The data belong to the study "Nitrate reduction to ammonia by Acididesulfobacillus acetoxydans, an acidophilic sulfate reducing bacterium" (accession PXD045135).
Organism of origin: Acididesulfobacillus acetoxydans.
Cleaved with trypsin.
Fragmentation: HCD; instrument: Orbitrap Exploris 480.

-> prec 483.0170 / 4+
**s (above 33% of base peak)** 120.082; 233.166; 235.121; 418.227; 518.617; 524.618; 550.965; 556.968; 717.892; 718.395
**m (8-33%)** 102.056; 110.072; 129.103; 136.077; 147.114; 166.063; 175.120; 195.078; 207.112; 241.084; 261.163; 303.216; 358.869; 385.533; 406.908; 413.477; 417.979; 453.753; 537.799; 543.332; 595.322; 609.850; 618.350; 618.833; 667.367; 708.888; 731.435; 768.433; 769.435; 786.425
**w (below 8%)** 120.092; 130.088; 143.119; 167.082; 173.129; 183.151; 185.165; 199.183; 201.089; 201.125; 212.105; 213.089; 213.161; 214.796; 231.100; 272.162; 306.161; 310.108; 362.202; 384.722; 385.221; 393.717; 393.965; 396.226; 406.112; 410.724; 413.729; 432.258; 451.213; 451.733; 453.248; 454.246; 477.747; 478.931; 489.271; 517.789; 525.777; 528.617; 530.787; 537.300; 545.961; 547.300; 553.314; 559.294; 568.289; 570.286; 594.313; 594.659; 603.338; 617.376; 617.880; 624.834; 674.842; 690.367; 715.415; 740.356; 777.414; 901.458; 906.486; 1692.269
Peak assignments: y(1) +R (175.120), y(2) +K (303.216), y(3) +E (432.258), y(5) +SV (618.350), y(6) +P (715.415), y(8)^2+ +RY (517.789), y(9)^2+ +A (553.314), y(10)^2+ +L (609.850), y(10)^3+ (406.908), y(11)^2+ +D (667.367), y(12)^2+ +T (717.892), y(12)^3+ (478.931), y(13)^2+ +H (786.425), y(13)^3+ (524.618), y(13)^4+ (393.717), y(14)^3+ +P (556.968), y(14)^4+ (417.979), y(15)^3+ +L (594.659), b(2) +FL (261.163), y(12)-H2O^2+ (708.888), y(13)-H2O^2+ (777.414), a(2) (233.166), internal PH (235.121), E immonium (102.056), H immonium (110.072), F immonium (120.082), Y immonium (136.077), y(13)^4+ iso1 (393.965), y(14)^4+ iso1 (418.227), y(12)^2+ iso1 (718.395)
Match: FLPHTDLARYPSVEKR (confidence 0.99)
Mods: none; Monoisotopic mass: 1928.0268 Da; Precursor error: +6.2 ppm; Bonds covered: 13 of 15; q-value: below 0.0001; From protein: Ferredoxin (DEACI_1551, A0A8S0W3F2); Position in protein: 509-524; Protein's organism: Acididesulfobacillus acetoxydans; Neutral mass: 1928.039 Da; Order taken from the database: R9-Y10, S12-V13